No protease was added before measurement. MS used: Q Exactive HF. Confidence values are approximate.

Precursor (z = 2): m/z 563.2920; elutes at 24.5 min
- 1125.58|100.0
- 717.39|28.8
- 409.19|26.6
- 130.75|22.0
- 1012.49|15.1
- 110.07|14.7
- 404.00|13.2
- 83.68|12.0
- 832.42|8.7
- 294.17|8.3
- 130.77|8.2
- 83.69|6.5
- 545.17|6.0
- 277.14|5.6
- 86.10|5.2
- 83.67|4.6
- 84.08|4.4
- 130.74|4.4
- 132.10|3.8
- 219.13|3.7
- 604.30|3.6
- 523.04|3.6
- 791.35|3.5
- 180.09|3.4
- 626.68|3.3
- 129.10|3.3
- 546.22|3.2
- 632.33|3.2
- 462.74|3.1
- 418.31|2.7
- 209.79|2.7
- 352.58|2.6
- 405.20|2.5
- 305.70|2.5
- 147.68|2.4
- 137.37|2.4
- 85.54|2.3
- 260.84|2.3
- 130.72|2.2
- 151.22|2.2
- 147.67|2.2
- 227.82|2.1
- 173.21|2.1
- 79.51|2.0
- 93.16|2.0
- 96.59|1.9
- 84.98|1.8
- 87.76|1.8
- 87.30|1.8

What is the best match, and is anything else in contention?
HRDQRDVSL, probability 95%

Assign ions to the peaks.
86.10 immonium L/I
110.07 immonium H
132.10 y(1)
219.13 y(2)
277.14 b(2)-17
294.17 b(2)
409.19 b(3)
717.39 y(6)
791.35 b(6)-17
832.42 y(7)
1125.58 p

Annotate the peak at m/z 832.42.
m/z: 832.42 | Ion: y(7) | Description: the last 7 residues (DQRDVSL), charge 1+

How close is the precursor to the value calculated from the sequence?
With a calculated m/z of 563.2916, the error comes to +0.7 ppm.

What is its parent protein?
Disco-interacting protein 2 homolog B (DIP2B, Q9P265), residues 622 to 630.

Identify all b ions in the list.
b2 and b3.